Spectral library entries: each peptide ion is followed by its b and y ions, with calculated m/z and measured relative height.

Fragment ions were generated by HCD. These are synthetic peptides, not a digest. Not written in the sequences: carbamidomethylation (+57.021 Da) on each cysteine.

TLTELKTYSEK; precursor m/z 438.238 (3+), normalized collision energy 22
147.113 1 y1
215.139 12 b2
434.742 6 y7²⁺
499.264 3 y8²⁺
526.251 1 y4
549.787 100 y9²⁺
606.330 11 y10²⁺
627.298 3 y5
755.393 2 y6
868.477 3 y7

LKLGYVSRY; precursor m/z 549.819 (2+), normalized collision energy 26
242.186 29 b2
355.270 12 b3
412.292 1 b4
425.214 4 y3
459.282 3 b8²⁺
493.277 27 y8²⁺
524.283 8 y4
575.355 2 b5
674.424 1 b6
687.346 8 y5
744.367 46 y6
857.452 100 y7

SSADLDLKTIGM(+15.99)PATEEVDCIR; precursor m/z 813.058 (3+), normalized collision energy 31
175.071 22 b2
175.119 19 y1
246.108 5 b3
288.203 5 y2
361.135 28 b4
448.234 28 y3
474.219 9 b5
563.261 22 y4
589.246 9 b6
595.280 42 y10²⁺
624.811 6 b12²⁺
662.329 33 y5
702.330 9 b7
791.372 41 y6
868.421 16 y15²⁺
920.414 45 y7
924.963 14 y16²⁺
931.473 9 b9
982.477 9 y17²⁺
1021.462 100 y8
1039.019 6 y18²⁺
1044.557 3 b10
1092.499 17 y9
1096.532 9 y19²⁺
1101.579 12 b11
1132.027 3 b21²⁺
1189.552 73 y10
1248.614 14 b12
1336.587 3 y11
1393.609 9 y12
1506.693 3 y13
1607.740 5 y14

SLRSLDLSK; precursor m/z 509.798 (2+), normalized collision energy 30
147.113 40 y1
201.123 11 b2
234.145 34 y2
336.687 3 b6²⁺
347.229 34 y3
357.224 3 b3
436.745 2 b8²⁺
444.257 2 b4
462.256 2 y4
557.341 3 b5
662.372 4 y6
672.367 100 b6
785.452 36 b7
872.484 32 b8

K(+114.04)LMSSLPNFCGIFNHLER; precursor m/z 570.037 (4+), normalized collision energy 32
175.119 21 y1
277.656 7 y4²⁺
304.162 15 y2
334.677 5 y5²⁺
356.229 19 b2
382.522 3 y9³⁺
408.212 23 y6²⁺
417.246 37 y3
464.754 4 y7²⁺
487.270 26 b3
493.264 34 y8²⁺
501.910 99 y12³⁺
554.305 38 y4
573.280 100 y9²⁺
646.810 56 b10²⁺
661.334 85 b5
668.347 49 y5
703.835 48 y11²⁺
752.362 79 y12²⁺
774.418 74 b6
815.416 81 y6
928.500 13 y7
985.514 63 b8
1145.552 27 y9
1292.613 12 b10
1406.663 5 y11

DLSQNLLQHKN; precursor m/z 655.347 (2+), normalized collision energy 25
133.061 7 y1
229.118 34 b2
261.156 28 y2
316.150 11 b3
398.215 44 y3
433.746 1 y7²⁺
444.209 4 b4
497.775 13 y8²⁺
526.273 22 y4
541.291 100 y9²⁺
558.252 11 b5
589.320 17 b10²⁺
597.833 36 y10²⁺
639.357 31 y5
671.336 22 b6
752.441 13 y6
784.420 8 b7
866.484 27 y7
912.479 3 b8
994.543 8 y8
1049.537 9 b9
1081.575 22 y9

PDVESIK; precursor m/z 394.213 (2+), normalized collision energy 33
147.113 100 y1
213.087 57 b2
260.197 27 y2
312.155 24 b3
347.229 29 y3
441.198 14 b4
476.271 19 y4
528.230 12 b5
575.340 29 y5
690.367 57 y6

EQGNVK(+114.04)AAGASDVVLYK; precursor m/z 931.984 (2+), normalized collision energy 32
147.113 20 y1
258.108 12 b2
310.176 51 y2
315.130 8 b3
423.260 47 y3
429.173 15 b4
522.329 28 y4
528.241 13 b5
621.397 16 y5
621.789 7 b12²⁺
668.367 12 y12²⁺
671.323 17 b13²⁺
717.901 5 y13²⁺
736.424 5 y6
770.379 12 b6
823.456 17 y7
841.416 9 b7
894.493 14 y8
951.515 51 y9
1022.552 70 y10
1093.589 100 y11
1242.571 6 b12
1335.727 61 y12
1434.795 8 y13

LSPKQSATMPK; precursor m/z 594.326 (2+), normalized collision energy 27
147.113 2 y1
201.123 5 b2
244.166 17 y2
375.206 2 y3
445.742 3 y8²⁺
494.268 100 y9²⁺
537.784 18 y10²⁺
634.323 5 y6
762.381 12 y7
813.446 1 b8
890.476 4 y8
944.487 6 b9
987.529 11 y9

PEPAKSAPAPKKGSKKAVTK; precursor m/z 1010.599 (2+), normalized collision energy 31
227.103 25 b2
248.160 6 y2
324.155 6 b3
347.229 9 y3
395.193 14 b4
418.266 16 y4
523.287 13 b5
546.361 7 y5
610.320 7 b6
681.357 31 b7
749.459 4 y15²⁺
761.488 3 y7
801.970 4 b16²⁺
813.507 7 y16²⁺
818.509 9 y8
837.489 7 b17²⁺
849.446 10 b9
887.023 40 b18²⁺
897.552 100 y18²⁺
937.547 14 b19²⁺
962.073 9 y19²⁺
1171.752 18 y11
1242.789 4 y12
1339.842 46 y13
1410.879 12 y14
1497.911 19 y15